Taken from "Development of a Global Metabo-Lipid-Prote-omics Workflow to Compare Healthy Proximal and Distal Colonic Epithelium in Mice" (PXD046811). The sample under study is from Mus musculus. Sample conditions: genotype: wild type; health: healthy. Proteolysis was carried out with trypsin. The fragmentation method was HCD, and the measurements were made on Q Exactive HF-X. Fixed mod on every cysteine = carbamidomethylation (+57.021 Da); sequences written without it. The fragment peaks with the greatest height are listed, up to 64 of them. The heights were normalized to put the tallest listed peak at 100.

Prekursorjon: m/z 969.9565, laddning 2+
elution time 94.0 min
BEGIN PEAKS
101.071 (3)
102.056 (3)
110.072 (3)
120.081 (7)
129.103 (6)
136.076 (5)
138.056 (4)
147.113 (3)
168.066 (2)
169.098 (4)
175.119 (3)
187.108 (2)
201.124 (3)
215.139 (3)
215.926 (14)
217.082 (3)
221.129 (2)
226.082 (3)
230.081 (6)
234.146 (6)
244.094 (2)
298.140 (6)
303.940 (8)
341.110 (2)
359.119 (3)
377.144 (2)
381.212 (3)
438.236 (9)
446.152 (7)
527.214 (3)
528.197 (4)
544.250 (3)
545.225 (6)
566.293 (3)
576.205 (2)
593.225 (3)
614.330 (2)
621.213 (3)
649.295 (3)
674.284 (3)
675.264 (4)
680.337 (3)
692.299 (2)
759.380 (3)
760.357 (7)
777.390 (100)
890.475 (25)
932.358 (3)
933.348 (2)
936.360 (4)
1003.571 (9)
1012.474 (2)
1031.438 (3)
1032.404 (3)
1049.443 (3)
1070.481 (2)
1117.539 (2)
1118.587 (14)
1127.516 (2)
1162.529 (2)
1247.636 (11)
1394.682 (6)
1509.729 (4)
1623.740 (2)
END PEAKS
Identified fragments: 147.11 y1 +K, 234.15 y2 +S, 381.21 y3 +F, 438.24 y4 +G, 566.29 y5 +Q, 680.34 y6 +N, 777.39 y7 +P, 890.48 y8 +L, 1003.57 y9 +L, 1118.59 y10 +D, 1247.64 y11 +E, 1509.73 y13 +DF, 187.11 b2 +VS, 545.23 b5 +END, 936.36 b8 +FED, 1049.44 b9 +L, 1162.53 b10 +L, 129.10 y1-H2O, 759.38 y7-H2O, 760.36 y7-NH3, 169.10 b2-H2O, 298.14 b3-H2O, 527.21 b5-H2O, 528.20 b5-NH3, 674.28 b6-H2O, 675.26 b6-NH3, 1031.44 b9-H2O, 217.08 internal-SE, 226.08 internal-EN-H2O, 244.09 internal-EN, 341.11 internal-END-H2O, 359.12 internal-END, 377.14 internal-NDF, 446.15 internal-SEND, 544.25 internal-PNQGF, 101.07 imm(Q), 102.06 imm(E), 120.08 imm(F)
Proposed sequence: VSENDFEDLLPNQGFSK, confident, 99%
PTMs: none; Formula: C85H127N21O31; Theoretical neutral mass: 1937.9007 Da; Precursor mass error: -1.2 ppm; Share of listed intensity explained: 75%; Backbone bonds with an ion: 14 of 16; Protein: Cyclin-G-associated kinase (Gak, Q99KY4); Position in protein: 1170-1186; Measured neutral mass: 1937.898 Da